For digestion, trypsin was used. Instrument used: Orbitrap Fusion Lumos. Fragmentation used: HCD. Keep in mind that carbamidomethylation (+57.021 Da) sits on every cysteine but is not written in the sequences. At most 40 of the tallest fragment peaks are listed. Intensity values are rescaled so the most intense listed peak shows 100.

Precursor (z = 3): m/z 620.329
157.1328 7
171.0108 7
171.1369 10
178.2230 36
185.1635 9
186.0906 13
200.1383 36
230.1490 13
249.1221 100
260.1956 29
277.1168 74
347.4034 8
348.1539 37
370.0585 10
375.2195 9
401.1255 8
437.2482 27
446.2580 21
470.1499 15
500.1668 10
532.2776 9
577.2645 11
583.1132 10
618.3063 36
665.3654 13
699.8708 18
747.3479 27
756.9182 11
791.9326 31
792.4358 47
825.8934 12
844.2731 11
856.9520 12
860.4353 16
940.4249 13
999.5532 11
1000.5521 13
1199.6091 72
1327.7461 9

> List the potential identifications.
{"FEALAKPELLEGDADLK": "high, 99%"}

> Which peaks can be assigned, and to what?
internal AK = 200.14 | a2 = 249.12 | y2 = 260.20 | b2 = 277.12 | b3 = 348.15 | y3 = 375.22 | y4 = 446.26 | b5 = 532.28 | y6 = 618.31 | y13^2 = 699.87 | y7 = 747.35 | y15^2 = 791.93 | y15^2 13C = 792.44 | y8 = 860.44 | b9 = 999.55 | b9 13C = 1000.55 | y11 = 1199.61

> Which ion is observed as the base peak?
m/z 249.1221, ion a2, the first 2 residues (FE), charge 1+, minus CO.

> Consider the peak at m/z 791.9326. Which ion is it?
The peak at m/z 791.9326 belongs to y15^2, i.e. the last 15 residues (ALAKPELLEGDADLK), charge 2+.

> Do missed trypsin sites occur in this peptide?
There are none.

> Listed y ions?
y2, y3, y4, y6, y7, y8, y11, y13 and y15.